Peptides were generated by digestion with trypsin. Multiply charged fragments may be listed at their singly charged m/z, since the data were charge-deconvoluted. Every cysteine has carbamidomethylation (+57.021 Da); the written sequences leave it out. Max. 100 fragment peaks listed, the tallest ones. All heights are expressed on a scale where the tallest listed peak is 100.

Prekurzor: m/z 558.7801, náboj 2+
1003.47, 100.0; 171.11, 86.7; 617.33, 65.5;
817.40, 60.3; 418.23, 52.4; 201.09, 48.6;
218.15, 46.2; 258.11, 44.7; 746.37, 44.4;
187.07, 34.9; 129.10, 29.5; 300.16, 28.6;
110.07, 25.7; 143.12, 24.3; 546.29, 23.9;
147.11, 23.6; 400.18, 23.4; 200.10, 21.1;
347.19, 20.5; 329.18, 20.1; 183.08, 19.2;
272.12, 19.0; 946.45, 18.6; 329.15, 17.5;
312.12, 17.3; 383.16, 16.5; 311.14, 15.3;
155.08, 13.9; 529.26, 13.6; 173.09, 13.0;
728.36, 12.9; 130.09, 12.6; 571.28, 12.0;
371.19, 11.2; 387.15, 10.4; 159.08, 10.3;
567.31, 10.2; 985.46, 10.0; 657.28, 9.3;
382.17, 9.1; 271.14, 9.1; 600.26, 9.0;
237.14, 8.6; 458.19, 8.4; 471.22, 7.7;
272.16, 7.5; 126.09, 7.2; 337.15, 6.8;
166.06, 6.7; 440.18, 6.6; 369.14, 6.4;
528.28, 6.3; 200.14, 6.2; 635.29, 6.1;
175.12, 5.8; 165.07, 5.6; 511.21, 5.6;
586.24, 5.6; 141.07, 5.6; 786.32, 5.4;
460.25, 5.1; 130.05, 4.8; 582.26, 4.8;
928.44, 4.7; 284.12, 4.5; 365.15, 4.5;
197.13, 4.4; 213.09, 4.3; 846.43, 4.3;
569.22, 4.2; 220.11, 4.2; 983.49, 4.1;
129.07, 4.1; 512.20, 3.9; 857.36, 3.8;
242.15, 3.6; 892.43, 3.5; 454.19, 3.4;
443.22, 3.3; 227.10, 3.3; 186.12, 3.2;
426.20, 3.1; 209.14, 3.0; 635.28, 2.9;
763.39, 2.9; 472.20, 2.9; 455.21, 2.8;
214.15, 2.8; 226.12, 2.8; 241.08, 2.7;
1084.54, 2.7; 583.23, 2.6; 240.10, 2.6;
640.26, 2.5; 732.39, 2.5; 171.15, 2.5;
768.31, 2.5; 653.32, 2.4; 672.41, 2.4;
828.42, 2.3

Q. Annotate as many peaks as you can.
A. 147.11 is y1 | 218.15 is y2 | 347.19 is y3 | 418.23 is y4 | 546.29 is y5 | 617.33 is y6 | 746.37 is y7 | 817.40 is y8 | 946.45 is y9 | 1003.47 is y10 | 171.11 is b2 | 300.16 is b3 | 371.19 is b4 | 129.10 is y1-H2O | 130.09 is y1-NH3 | 200.14 is y2-H2O | 329.18 is y3-H2O | 528.28 is y5-H2O | 529.26 is y5-NH3 | 728.36 is y7-H2O | 928.44 is y9-H2O | 985.46 is y10-H2O | 143.12 is a2 | 272.16 is a3 | 159.08 is internal-GE-CO | 173.09 is internal-EA-CO | 183.08 is internal-EA-H2O | 187.07 is internal-GE | 200.10 is internal-AQ | 201.09 is internal-EA | 240.10 is internal-GEA-H2O | 258.11 is internal-GEA | 271.14 is internal-AQA | 272.12 is internal-AEA | 311.14 is internal-EAQ-H2O | 329.15 is internal-EAQ | 387.15 is internal-GEAE | 400.18 is internal-AEAQ

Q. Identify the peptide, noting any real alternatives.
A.
- IGEAEAQAEAK, 99%

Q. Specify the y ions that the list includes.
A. y1, y2, y3, y4, y5, y6, y7, y8, y9 and y10.

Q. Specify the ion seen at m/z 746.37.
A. mz=746.37; ion=y7; description=the last 7 residues (EAQAEAK), charge 1+

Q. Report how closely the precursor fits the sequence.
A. A theoretical m/z of 558.7802 puts the error at -0.2 ppm.

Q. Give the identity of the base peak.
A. At m/z 1003.47 the ion is y10, which denotes the last 10 residues (GEAEAQAEAK), charge 1+.